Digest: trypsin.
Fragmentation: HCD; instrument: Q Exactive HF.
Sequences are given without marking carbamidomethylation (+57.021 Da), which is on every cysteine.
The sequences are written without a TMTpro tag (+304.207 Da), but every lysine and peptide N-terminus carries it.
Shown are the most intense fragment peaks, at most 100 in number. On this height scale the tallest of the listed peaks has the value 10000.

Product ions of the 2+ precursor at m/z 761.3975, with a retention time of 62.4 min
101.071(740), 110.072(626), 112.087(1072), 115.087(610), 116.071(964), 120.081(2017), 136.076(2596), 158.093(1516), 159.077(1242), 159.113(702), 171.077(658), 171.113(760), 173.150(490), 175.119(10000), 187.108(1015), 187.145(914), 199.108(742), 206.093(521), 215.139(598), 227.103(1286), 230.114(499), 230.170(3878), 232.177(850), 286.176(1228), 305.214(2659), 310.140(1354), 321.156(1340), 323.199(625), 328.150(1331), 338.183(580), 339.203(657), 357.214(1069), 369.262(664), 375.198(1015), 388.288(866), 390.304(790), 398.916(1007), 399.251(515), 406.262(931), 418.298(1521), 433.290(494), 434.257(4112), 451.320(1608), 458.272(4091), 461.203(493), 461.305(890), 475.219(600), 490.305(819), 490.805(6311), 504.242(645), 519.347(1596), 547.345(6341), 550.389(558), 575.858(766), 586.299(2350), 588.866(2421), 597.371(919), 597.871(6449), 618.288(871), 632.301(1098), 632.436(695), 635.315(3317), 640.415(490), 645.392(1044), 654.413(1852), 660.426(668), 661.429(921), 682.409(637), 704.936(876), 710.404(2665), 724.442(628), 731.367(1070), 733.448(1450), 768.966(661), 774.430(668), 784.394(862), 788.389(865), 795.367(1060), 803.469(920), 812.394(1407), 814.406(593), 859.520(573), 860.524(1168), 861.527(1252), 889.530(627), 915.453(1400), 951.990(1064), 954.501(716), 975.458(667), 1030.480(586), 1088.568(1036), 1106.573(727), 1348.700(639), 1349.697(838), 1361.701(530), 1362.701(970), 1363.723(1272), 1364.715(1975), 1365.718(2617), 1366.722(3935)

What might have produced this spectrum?
EIYPETFYR
Certainty: very high

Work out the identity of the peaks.
112.09 → imm R-NH3
120.08 → imm F
136.08 → imm Y
158.09 → y1-NH3
175.12 → y1
305.21 → intact tag
310.14 → int(PET-H2O)
321.16 → y2-NH3
328.15 → int(PET)
338.18 → y2
406.26 → a1
434.26 → b1
475.22 → int(PETF)
519.35 → a2
547.35 → b2
586.30 → y4
682.41 → a3
710.40 → b3
795.37 → y6-NH3
812.39 → y6
975.46 → y7

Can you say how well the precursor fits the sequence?
The expected m/z is 761.3991, making the error -2.1 ppm.